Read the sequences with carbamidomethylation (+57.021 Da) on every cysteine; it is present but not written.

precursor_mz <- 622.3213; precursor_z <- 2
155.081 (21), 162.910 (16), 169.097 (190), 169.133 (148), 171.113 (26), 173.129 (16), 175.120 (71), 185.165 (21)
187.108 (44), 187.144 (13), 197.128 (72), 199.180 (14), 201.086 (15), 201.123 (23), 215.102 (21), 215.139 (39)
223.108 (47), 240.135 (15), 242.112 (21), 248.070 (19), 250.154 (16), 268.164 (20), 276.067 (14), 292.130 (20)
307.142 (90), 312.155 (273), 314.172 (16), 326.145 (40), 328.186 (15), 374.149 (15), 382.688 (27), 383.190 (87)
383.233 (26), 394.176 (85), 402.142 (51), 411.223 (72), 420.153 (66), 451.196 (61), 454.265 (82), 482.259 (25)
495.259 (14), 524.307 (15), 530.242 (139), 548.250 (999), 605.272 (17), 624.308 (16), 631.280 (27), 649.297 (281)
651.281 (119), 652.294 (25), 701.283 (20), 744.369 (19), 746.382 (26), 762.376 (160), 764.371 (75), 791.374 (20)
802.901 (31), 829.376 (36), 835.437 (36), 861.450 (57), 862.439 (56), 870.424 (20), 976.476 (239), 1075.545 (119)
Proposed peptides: {"APVDVLTPGSCK": "99%"}
Molecular formula: C53H90N14O18S; Share of listed intensity explained: 78%; Bonds covered: 9 of 11; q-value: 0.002; Neutral mass: 1242.628 Da; Residues whose order the peaks leave open: A1-P2, C11-K12
Peak annotations:
  307.142 y2
  394.176 y3
  451.196 y4
  548.250 y5
  649.297 y6
  762.376 y7
  861.450 y8
  976.476 y9
  1075.545 y10
  169.097 b2
  268.164 b3
  383.190 b4
  482.259 b5
  530.242 y5-H2O
  631.280 y6-H2O
  744.369 y7-H2O
  250.154 b3-H2O
  454.265 a5
  155.081 internal PG
  169.133 internal PV-CO
  187.108 internal VD-CO
  187.144 internal LT-CO
  197.128 internal PV
  215.102 internal VD
  215.139 internal LT
  242.112 internal PGS
  248.070 internal SC
  312.155 internal PVD
  314.172 internal VDV
  328.186 internal DVL
  402.142 internal PGSC
  411.223 internal PVDV
  524.307 internal PVDVL

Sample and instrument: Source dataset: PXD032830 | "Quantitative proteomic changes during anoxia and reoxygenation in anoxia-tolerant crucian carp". The sample: organism: Carassius carassius. The digesting enzyme was trypsin. Measured on Q Exactive.